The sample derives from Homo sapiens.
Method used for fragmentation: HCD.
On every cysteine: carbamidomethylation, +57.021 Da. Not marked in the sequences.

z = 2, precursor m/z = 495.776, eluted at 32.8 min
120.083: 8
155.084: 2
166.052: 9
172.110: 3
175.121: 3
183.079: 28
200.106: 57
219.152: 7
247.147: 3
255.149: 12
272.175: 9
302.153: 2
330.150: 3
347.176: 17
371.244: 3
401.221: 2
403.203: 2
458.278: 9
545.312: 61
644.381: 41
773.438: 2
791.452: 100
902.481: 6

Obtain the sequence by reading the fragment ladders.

Precursor: m/z 495.776; charge: 2+; neutral mass: 989.537 Da.

From the C-terminus, the y series, with water plus one proton (19.018) as its origin:
y1 175.121: +156.103 = R
y2 272.175: +97.054 = P
y3 371.244: +99.069 = V
y4 458.278: +87.034 = S
y5 545.312: +87.034 = S
y6 644.381: +99.069 = V
y7 791.452: +147.071 = F
Intact peptide (MH+) less the final y ion: 199.09 = perhaps A + Q (order unknown)

The b-ion series, read from the N-terminus, with a start of 1.007 (one proton):
b2 200.106: +199.099 = perhaps A + Q (order unknown)
b3 347.176: +147.070 = F

Putting the steps together: [gap 199.099]FVSSVPR. This is not a full sequence.

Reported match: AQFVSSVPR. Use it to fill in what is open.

199.099 = AQ (calculated 199.096)
The peptide's calculated mass is 989.529 Da.

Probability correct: 99%
Annotated peaks: y7 791.452 | y5 545.312 | b2 200.106 | y6 644.381 | b2-NH3 183.079 | b3 347.176 | y2-NH3 255.149 | y2 272.175 | y4 458.278 | Imm-F 120.083 | internal FV-CO 219.152 | y8-NH3 902.481 | a2 172.110 | internal FV 247.147 | b3-NH3 330.150 | y3 371.244 | y1 175.121 | y7-H2O 773.438